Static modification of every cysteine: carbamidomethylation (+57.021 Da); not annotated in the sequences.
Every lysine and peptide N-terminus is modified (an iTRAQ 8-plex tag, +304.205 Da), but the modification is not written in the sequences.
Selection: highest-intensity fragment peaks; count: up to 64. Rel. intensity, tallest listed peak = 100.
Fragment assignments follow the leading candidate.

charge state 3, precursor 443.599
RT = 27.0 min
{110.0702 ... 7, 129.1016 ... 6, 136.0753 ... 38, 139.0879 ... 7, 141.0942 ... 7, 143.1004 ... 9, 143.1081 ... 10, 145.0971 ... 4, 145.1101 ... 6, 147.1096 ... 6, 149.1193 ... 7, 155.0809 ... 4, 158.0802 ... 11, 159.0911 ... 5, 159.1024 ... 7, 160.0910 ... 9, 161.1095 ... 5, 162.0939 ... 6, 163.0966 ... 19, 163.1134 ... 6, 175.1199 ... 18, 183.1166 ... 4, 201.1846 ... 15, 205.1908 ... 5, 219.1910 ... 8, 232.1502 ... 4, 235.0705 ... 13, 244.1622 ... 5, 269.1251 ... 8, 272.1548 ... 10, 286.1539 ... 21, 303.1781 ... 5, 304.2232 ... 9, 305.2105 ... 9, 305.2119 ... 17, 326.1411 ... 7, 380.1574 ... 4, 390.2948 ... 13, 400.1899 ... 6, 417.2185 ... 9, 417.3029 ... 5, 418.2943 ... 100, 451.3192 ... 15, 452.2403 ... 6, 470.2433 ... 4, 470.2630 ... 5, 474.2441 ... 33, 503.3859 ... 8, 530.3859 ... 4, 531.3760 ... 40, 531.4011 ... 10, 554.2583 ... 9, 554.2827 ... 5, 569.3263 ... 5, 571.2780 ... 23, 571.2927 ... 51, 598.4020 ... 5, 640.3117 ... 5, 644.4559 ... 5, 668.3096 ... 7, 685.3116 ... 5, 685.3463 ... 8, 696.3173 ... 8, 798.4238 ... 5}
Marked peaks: 175.12 y1 +R, 303.18 y2 +Q, 417.22 y3 +N, 474.24 y4 +G, 571.29 y5 +P, 286.15 y5 2+, 685.35 y6 +N, 798.42 y7 +L, 418.29 b1 +L, 531.38 b2 +L, 644.46 b3 +L, 400.19 y3-NH3, 554.26 y5-NH3, 668.31 y6-NH3, 390.29 a1, 503.39 a2, 155.08 int. PG, 269.13 int. NPG, 305.21 intact tag
Match: LLLNPGNQR
Est. probability: 90%
Modified residues: only the fixed ones
Monoisotopic mass: 1327.7879 Da
Intensity explained: 49%
Bond coverage: 8 of 8
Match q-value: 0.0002
Source protein: Tyrosine-protein kinase (YES1, A0ABI7WEP1)
Species: Felis catus
Residues the ladder does not order: none

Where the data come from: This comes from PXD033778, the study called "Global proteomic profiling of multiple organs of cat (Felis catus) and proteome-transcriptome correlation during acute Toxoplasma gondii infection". The sample was obtained from Felis catus. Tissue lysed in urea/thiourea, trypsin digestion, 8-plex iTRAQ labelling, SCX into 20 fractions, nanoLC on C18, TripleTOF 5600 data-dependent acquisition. Conditions of this sample: time: 7 days post-infection. Peptides were generated by digestion with trypsin. Mass spectrometer: TripleTOF 5600.